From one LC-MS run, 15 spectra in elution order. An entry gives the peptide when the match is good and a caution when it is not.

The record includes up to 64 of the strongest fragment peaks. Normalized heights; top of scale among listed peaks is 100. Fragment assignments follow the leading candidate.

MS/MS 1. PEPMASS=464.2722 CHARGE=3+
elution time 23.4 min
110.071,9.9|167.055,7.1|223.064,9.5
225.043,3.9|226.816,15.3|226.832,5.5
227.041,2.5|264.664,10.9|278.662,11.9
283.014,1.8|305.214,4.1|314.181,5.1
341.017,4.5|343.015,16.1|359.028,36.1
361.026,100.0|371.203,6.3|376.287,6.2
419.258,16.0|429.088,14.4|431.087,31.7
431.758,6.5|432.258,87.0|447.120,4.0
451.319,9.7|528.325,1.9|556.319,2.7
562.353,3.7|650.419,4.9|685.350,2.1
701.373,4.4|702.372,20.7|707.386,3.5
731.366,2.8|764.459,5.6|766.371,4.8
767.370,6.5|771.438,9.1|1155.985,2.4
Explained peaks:
- b1, 419.258
- b2²⁺, 278.662
- immonium H, 110.071
- y1, 451.319
- b4²⁺, 371.203
- y4, 764.459
- b3²⁺, 314.181
- y3, 650.419
- whole tag, 305.214
- y2-NH3, 562.353
- b2, 556.319
- a2, 528.325
Sequence: (+304.21)-NHANAQK(+304.21)
Match confidence: firm, 98%
Mass error: -1.9 ppm
Bonds covered: 5 of 6
Residues whose order the peaks leave open: A5-Q6

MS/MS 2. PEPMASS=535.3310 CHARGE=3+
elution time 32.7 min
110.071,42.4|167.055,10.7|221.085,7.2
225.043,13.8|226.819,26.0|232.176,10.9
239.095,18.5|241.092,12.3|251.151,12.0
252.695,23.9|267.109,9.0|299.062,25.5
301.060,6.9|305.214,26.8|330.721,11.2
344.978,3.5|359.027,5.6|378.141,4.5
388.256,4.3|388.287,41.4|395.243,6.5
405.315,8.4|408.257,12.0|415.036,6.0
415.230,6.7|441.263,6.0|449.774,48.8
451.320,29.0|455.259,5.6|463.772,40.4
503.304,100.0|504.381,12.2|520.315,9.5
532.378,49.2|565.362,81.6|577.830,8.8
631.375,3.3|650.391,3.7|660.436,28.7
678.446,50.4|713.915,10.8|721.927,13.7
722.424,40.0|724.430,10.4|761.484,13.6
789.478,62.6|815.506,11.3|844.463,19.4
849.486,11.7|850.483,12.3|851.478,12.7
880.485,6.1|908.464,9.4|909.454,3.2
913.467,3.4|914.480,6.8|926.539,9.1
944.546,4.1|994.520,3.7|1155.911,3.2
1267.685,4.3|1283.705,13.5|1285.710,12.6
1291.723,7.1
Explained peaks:
- y2, 565.362
- b4, 789.478
- y3, 678.446
- b2, 532.378
- immonium H, 110.071
- b5²⁺, 463.772
- y1, 451.320
- b3, 660.436
- whole tag, 305.214
- a4, 761.484
- a2, 504.381
- HL internal, 251.151
- y4²⁺, 408.257
- y4, 815.506
- b3²⁺, 330.721
- b6²⁺, 520.315
- b5, 926.539
- EH internal, 267.109
- y7-NH3²⁺, 577.830
- a1, 405.315
- b4²⁺, 395.243
- b5-NH3²⁺, 455.259
- y5, 944.546
Sequence: K(+304.21)VQEHLNK(+304.21)
Match confidence: good, 85%
Lower-ranked matches: something else, speculative, 15%
Mass error: +0.6 ppm
Bonds covered: 6 of 7
Residues whose order the peaks leave open: K1-V2

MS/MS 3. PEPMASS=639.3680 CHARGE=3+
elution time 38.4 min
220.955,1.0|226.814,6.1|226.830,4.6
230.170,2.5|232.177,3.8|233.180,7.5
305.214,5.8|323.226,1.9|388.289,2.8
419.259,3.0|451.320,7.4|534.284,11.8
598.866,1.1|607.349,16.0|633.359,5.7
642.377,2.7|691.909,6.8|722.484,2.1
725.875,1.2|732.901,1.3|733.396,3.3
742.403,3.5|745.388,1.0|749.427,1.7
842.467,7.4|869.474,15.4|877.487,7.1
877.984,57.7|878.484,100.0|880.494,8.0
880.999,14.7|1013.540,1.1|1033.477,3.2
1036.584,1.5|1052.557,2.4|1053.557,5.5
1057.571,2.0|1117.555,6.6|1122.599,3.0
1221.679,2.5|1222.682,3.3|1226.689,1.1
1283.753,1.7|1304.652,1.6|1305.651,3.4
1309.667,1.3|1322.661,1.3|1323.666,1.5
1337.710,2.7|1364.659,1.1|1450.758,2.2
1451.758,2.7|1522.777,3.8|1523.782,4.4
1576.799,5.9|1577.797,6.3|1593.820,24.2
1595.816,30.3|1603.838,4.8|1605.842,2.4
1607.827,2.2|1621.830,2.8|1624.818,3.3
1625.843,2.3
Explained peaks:
- b2, 534.284
- y1, 451.320
- y7²⁺, 691.909
- whole tag, 305.214
- b3, 633.359
- b8²⁺, 733.396
- b7, 1033.477
- b1, 419.259
- y6²⁺, 642.377
- y6, 1283.753
- y8²⁺, 749.427
- y5²⁺, 598.866
Sequence: (+304.21)-NDVSD(-18.01)SEK(+304.21)K(+304.21)
Match confidence: speculative, 15%
Lower-ranked matches: (+304.21)-NDVSDS(-18.01)EK(+304.21)K(+304.21), speculative, 15%; (+304.21)-NDVSDSE(-18.01)K(+304.21)K(+304.21), speculative, 10%; something else, tentative, 60%

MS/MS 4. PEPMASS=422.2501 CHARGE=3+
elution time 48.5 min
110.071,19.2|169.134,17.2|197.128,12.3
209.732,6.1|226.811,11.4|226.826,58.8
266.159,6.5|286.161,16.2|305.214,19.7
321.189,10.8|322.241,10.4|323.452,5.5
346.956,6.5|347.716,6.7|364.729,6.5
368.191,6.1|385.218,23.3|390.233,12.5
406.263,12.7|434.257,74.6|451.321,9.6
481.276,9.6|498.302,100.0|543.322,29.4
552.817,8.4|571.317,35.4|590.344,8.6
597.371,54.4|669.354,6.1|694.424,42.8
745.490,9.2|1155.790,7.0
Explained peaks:
- y4, 498.302
- b1, 434.257
- y5, 597.371
- y6, 694.424
- b2, 571.317
- a2, 543.322
- y3, 385.218
- whole tag, 305.214
- immonium H, 110.071
- PV-CO internal, 169.134
- b2²⁺, 286.161
- a1, 406.263
- PV internal, 197.128
- y4-NH3, 481.276
- y6²⁺, 347.716
- y3-NH3, 368.191
Sequence: (+304.21)-EHPVLLN(-17.03)R
Match confidence: fair, 70%
Lower-ranked matches: something else, speculative, 30%

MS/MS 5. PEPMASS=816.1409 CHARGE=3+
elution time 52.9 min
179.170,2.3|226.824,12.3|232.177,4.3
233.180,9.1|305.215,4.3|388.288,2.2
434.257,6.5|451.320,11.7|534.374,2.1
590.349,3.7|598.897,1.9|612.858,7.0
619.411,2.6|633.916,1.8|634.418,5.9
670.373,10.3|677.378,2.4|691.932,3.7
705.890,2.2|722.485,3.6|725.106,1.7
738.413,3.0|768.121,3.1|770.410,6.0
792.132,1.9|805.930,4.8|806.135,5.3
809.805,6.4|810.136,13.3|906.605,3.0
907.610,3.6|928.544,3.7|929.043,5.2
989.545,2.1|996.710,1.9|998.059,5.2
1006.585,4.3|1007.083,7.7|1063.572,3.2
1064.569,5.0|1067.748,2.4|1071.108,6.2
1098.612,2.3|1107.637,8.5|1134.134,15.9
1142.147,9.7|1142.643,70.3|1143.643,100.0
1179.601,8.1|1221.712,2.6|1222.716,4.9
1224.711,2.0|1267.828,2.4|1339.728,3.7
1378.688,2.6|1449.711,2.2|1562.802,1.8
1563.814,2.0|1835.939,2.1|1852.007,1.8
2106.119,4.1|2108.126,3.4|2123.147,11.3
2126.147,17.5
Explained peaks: no ion series assigned
Sequence: no peptide assigned

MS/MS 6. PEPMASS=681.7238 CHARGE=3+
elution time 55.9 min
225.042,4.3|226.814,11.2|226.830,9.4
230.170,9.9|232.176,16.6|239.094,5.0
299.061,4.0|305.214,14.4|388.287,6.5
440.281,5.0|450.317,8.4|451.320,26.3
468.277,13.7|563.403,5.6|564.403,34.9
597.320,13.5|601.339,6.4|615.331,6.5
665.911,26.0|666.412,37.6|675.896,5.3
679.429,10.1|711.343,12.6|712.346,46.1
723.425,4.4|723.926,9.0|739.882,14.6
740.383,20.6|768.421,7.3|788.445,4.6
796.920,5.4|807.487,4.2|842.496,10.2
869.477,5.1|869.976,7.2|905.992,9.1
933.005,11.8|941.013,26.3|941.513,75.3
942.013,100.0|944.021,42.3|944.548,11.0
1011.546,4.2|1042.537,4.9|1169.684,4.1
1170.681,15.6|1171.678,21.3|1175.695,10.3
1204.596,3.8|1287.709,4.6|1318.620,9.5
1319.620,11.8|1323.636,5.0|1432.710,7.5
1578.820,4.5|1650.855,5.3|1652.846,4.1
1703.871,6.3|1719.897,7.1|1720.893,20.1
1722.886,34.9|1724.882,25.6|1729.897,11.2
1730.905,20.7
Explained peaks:
- b3, 712.346
- y6²⁺, 666.412
- y2, 564.403
- y1, 451.320
- b7²⁺, 740.383
- whole tag, 305.214
- b1, 468.277
- b2, 597.320
- y4, 842.496
- y3, 679.429
- y7²⁺, 723.926
- N(+0.98)GK(+304.21)Y internal, 768.421
- b5²⁺, 601.339
- b8²⁺, 796.920
- a1, 440.281
- y8²⁺, 788.445
Sequence: (+304.21)-YEN(+0.98)GK(+304.21)YDIK(+304.21)
Match confidence: firm, 99%
Mass error: -0.5 ppm
Bonds covered: 7 of 8
Residues whose order the peaks leave open: G4-K5

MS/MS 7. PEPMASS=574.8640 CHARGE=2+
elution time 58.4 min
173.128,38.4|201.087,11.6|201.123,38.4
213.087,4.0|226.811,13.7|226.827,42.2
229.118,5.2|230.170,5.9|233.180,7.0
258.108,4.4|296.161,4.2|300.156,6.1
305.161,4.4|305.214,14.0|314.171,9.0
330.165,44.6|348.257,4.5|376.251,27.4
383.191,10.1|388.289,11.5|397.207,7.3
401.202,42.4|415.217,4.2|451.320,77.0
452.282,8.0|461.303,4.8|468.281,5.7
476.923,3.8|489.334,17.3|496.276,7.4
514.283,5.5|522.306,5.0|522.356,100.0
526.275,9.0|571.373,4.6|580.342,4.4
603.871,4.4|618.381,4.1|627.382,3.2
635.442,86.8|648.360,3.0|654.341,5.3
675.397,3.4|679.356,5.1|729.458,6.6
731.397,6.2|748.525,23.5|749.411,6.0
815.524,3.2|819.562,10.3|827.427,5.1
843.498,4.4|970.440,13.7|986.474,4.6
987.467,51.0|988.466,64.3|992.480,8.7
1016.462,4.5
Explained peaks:
- y2, 522.356
- y3, 635.442
- y1, 451.320
- b3, 330.165
- b4, 401.202
- b2, 201.123
- a2, 173.128
- y4, 748.525
- whole tag, 305.214
- EA internal, 201.087
- y5, 819.562
- b4-H2O, 383.191
- EAI internal, 314.171
- b5-H2O, 496.276
- VEA internal, 300.156
- b5, 514.283
- VE internal, 229.118
- EAI-H2O internal, 296.161
Sequence: TVEAILAK(+304.21)
Match confidence: firm, 99%
Mass error: -0.2 ppm
Bonds covered: 6 of 7
Residues whose order the peaks leave open: T1-V2

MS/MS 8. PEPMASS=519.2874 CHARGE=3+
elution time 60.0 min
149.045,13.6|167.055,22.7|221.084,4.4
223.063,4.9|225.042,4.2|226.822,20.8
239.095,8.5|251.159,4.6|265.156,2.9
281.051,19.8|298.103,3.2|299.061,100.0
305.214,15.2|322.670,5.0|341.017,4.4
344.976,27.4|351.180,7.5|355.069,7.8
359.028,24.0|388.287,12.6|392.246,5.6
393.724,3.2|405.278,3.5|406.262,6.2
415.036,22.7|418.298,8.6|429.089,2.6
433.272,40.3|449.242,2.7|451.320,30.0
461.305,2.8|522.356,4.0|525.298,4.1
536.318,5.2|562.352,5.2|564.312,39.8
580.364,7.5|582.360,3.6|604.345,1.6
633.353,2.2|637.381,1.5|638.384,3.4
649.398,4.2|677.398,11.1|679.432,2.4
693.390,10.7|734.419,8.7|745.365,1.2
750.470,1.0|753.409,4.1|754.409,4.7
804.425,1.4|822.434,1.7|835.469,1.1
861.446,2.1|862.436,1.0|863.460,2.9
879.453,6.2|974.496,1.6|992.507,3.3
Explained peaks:
- b1, 433.272
- b2, 564.312
- y1, 451.320
- whole tag, 305.214
- b3, 677.398
- y3, 693.390
- b4, 734.419
- y5, 879.453
- a2, 536.318
- a3, 649.398
- y2, 582.360
- a1, 405.278
- GEE(-18.01) internal, 298.103
- b5, 863.460
- y5-H2O, 861.446
- y4, 822.434
- b6, 974.496
- y4-H2O, 804.425
- a5, 835.469
- y5-NH3, 862.436
Sequence: (+304.21)-QMLGEE(-18.01)MK(+304.21)
Match confidence: good, 85%
Lower-ranked matches: (+304.21)-QMLGE(-18.01)EMK(+304.21), speculative, 5%
Mass error: +0.5 ppm
Bonds covered: 7 of 7
Residues whose order the peaks leave open: none

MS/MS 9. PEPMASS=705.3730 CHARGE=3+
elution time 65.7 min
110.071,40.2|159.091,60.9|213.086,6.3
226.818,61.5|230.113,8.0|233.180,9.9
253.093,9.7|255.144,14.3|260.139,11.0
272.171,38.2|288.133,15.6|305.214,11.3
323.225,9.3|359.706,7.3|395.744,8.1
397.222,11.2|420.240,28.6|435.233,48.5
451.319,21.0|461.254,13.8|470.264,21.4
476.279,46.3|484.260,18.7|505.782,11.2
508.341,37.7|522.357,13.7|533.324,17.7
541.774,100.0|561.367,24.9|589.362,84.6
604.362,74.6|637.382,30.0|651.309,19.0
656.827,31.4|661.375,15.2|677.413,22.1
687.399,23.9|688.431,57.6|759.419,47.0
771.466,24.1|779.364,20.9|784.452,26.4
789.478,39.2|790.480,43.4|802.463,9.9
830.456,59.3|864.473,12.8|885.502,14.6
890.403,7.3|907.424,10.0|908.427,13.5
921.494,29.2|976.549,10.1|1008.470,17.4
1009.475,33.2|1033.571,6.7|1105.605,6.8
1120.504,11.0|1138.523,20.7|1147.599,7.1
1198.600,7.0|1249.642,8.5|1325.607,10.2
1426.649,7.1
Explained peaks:
- b7²⁺, 541.774
- b5, 830.456
- b4, 759.419
- immonium H, 110.071
- y2, 508.341
- b9-H2O²⁺, 656.827
- y3, 637.382
- y4, 784.452
- y1, 451.319
- b6²⁺, 484.260
- y5, 885.502
- whole tag, 305.214
- a5, 802.463
- y7, 1147.599
Sequence: (+304.21)-Q(-17.03)TIEAHDFTFEGK(+304.21)
Match confidence: fair, 70%
Lower-ranked matches: something else, speculative, 30%

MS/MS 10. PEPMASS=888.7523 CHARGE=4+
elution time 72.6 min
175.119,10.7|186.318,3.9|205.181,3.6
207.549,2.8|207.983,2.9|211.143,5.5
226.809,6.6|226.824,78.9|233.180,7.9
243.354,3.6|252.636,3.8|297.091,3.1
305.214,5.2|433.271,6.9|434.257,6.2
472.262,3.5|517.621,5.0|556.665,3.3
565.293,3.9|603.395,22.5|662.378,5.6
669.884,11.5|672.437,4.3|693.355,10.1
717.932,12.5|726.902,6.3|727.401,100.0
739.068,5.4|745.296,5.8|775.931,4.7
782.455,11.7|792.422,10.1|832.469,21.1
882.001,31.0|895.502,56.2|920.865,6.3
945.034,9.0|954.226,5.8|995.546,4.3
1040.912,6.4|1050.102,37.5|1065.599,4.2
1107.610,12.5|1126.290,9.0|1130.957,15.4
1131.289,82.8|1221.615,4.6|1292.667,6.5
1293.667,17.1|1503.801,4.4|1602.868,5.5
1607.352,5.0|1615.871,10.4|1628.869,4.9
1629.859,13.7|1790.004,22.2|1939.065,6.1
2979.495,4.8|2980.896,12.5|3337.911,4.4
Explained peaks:
- b8²⁺, 727.401
- y13²⁺, 895.502
- y16²⁺, 1050.102
- b11²⁺, 882.001
- y8²⁺, 603.395
- y13, 1790.004
- b10²⁺, 832.469
- y10²⁺, 717.932
- y17²⁺, 1107.610
- y11²⁺, 782.455
- b7²⁺, 669.884
- y1, 175.119
- b3, 693.355
- b4, 792.422
- y14²⁺, 945.034
- y20³⁺, 920.865
- b1, 434.257
- NDK(+304.21) internal, 662.378
- PL internal, 211.143
- whole tag, 305.214
- b9²⁺, 775.931
- y6, 672.437
- b2, 565.293
Sequence: (+304.21)-Q(+0.98)MQVGGK(+304.21)DPLVPEENDK(+304.21)TTVIALR
Match confidence: good, 95%
Mass error: -1.4 ppm
Bonds covered: 14 of 23
Residues whose order the peaks leave open: G5-K7, P12-E13, N15-D16, K17-T18, T19-L23

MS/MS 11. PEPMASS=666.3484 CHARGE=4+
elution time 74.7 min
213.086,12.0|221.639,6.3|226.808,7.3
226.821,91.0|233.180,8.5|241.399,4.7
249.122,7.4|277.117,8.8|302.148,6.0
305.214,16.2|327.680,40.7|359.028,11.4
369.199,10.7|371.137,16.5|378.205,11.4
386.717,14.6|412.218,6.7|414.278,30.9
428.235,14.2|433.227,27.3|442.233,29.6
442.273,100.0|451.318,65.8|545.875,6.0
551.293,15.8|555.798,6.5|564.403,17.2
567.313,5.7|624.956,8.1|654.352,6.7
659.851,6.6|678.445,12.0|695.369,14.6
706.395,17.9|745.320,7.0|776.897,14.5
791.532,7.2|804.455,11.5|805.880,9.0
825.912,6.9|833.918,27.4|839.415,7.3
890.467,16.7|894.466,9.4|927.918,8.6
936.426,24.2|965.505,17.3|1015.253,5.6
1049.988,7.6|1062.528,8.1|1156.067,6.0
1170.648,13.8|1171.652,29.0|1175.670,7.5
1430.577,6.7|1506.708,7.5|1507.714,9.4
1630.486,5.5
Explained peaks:
- b1, 442.273
- y1, 451.318
- b3²⁺, 327.680
- a1, 414.278
- b5²⁺, 442.233
- y11²⁺, 833.918
- b5-H2O²⁺, 433.227
- b13²⁺, 936.426
- y2, 564.403
- y12²⁺, 890.467
- whole tag, 305.214
- y9²⁺, 695.369
- y10²⁺, 776.897
- y3, 678.445
- PD internal, 213.086
- b4²⁺, 378.205
- b4-H2O²⁺, 369.199
- b13-NH3²⁺, 927.918
- y15²⁺, 1062.528
- b15²⁺, 1049.988
- y4, 791.532
- b3, 654.352
- y8²⁺, 659.851
- b7²⁺, 555.798
- b1²⁺, 221.639
Sequence: (+304.21)-HPDTQLNYANEFDLNIK(+304.21), carrying a sodium ion in place of a proton (+21.982 Da) at an undetermined site
Match confidence: good, 90%

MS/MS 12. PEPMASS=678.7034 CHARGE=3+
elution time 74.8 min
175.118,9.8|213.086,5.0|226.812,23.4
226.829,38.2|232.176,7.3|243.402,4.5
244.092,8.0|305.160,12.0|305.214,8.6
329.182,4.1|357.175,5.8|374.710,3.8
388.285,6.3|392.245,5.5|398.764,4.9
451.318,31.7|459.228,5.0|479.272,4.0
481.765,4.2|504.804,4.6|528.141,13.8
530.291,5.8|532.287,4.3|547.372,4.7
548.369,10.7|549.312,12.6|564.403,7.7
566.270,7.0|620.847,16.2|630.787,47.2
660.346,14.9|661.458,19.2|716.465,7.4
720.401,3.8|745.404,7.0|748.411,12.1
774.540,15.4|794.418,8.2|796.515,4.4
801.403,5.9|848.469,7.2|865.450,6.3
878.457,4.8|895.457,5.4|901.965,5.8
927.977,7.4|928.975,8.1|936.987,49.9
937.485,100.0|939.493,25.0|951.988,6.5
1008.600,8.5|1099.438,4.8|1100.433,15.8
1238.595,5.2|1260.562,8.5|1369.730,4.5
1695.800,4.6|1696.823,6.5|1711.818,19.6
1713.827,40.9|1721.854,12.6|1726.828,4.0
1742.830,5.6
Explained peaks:
- y1, 451.318
- y3, 661.458
- y8²⁺, 620.847
- y4, 774.540
- whole tag, 305.214
- y6, 1008.600
- b9, 1260.562
- b5, 794.418
- y2, 564.403
- b1, 392.245
- y2-NH3, 547.372
- y6²⁺, 504.804
- y9, 1369.730
- b2, 479.272
Sequence: (+304.21)-SSSVETMPDLPLK(+304.21) with a sodium ion in place of a proton (+21.982 Da) (unlocalised)
Match confidence: good, 90%

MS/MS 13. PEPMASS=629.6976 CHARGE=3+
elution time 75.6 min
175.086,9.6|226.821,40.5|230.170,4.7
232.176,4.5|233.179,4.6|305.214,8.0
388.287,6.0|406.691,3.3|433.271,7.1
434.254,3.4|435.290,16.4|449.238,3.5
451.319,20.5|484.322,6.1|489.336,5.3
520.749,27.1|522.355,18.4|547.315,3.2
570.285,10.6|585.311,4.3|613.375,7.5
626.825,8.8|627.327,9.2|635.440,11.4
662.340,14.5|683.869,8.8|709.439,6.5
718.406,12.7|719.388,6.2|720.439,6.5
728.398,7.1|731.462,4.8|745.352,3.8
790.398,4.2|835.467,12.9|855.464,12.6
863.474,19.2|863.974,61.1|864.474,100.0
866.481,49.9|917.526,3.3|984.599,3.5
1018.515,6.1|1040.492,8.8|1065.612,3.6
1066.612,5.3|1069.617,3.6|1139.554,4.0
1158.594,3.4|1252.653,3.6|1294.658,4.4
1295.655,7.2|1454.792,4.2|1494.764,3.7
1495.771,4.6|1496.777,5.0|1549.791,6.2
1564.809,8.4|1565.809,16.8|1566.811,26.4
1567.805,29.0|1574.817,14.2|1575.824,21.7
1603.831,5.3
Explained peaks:
- y1, 451.319
- y2, 522.355
- b3, 662.340
- y3, 635.440
- b6, 1040.492
- whole tag, 305.214
- y8²⁺, 613.375
- b1, 433.271
- b4, 790.398
- b7, 1139.554
- b8, 1252.653
- y6, 984.599
- b2, 547.315
Sequence: (+304.21)-QNDQIDVLLAK(+304.21) plus a sodium ion in place of a proton (+21.982 Da), site not determined
Match confidence: good, 90%

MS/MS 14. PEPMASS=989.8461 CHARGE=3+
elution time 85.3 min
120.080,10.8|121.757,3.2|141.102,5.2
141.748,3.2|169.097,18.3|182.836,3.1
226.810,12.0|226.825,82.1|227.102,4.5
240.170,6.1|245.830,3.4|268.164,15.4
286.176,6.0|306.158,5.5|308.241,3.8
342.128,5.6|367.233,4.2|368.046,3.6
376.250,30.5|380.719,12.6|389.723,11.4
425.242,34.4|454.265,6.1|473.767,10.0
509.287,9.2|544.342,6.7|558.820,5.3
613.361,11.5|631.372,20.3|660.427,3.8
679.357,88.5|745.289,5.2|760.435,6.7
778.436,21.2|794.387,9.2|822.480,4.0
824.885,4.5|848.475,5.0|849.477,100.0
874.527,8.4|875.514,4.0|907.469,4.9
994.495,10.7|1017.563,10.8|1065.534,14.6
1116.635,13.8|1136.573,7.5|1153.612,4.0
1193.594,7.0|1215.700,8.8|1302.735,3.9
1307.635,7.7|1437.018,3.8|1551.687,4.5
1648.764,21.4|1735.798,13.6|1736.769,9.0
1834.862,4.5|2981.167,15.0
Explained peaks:
- b6, 849.477
- y5, 679.357
- b1, 376.250
- b5, 778.436
- b4, 631.372
- PA internal, 169.097
- PAV internal, 268.164
- y9, 1065.534
- b9, 1116.635
- b4-H2O, 613.361
- immonium F, 120.080
- b8, 1017.563
- y8, 994.495
- y6, 794.387
- b10, 1215.700
- y12, 1307.635
- y10, 1136.573
- y11, 1193.594
- b5-H2O, 760.435
- b3, 544.342
- PAVVS internal, 454.265
- VVS internal, 286.176
- y2, 306.158
- PA-CO internal, 141.102
- y7, 907.469
- PAVV internal, 367.233
- b11, 1302.735
Sequence: (+304.21)-APASFAPAVVSP(+15.99)EDNGAASLDPLYMR selected as M+1
Match confidence: good, 90%
Bonds covered: 18 of 25
Residues whose order the peaks leave open: P2-A3, P7-A8, P12-D14, P22-Y24, M25-R26

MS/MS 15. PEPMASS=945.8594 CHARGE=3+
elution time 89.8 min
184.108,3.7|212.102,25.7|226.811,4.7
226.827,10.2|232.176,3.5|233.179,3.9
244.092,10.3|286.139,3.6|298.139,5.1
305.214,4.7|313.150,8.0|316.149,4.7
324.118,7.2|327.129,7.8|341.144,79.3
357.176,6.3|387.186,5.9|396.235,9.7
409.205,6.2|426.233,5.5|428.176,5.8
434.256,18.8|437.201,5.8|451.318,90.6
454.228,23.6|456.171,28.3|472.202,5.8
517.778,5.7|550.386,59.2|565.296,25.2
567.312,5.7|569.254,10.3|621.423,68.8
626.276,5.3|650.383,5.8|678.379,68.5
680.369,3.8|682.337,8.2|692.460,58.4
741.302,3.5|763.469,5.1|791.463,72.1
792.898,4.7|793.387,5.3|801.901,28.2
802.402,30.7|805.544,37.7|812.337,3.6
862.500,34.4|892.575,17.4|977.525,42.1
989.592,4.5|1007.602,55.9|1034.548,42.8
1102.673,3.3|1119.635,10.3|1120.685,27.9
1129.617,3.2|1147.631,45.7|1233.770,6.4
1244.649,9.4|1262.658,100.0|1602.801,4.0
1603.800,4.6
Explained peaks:
- b9, 1262.658
- y1, 451.318
- PNE internal, 341.144
- b4, 791.463
- y3, 621.423
- b3, 678.379
- y2, 550.386
- y4, 692.460
- y7, 1007.602
- b8, 1147.631
- b7, 1034.548
- b6, 977.525
- y5, 805.544
- b5, 862.500
- DPNE internal, 456.171
- y8, 1120.685
- PN internal, 212.102
- b2, 565.296
- PNEL internal, 454.228
- b1, 434.256
- y6, 892.575
- a8, 1119.635
- NE internal, 244.092
- b9-H2O, 1244.649
- PNELLN(+0.98) internal, 682.337
- DPN internal, 327.129
- y9, 1233.770
- NEL internal, 357.176
- N(+0.98)SLA internal, 387.186
- a3, 650.383
- PNELL internal, 567.312
- LN(+0.98)S-H2O internal, 298.139
- a4, 763.469
- LN(+0.98)S internal, 316.149
- whole tag, 305.214
- b12 isotope, 1603.800
- y7-H2O, 989.592
- b12, 1602.801
- PN-CO internal, 184.108
- DGI internal, 286.139
- y8-H2O, 1102.673
- b8-H2O, 1129.617
Sequence: (+304.21)-EMLIADGIDPNELLN(+0.98)SLAAVK(+304.21)
Match confidence: firm, 99%
Mass error: -1.2 ppm
Bonds covered: 18 of 20
Residues whose order the peaks leave open: P10-E12

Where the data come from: Proteins were digested with trypsin. MS used: Orbitrap Fusion Lumos.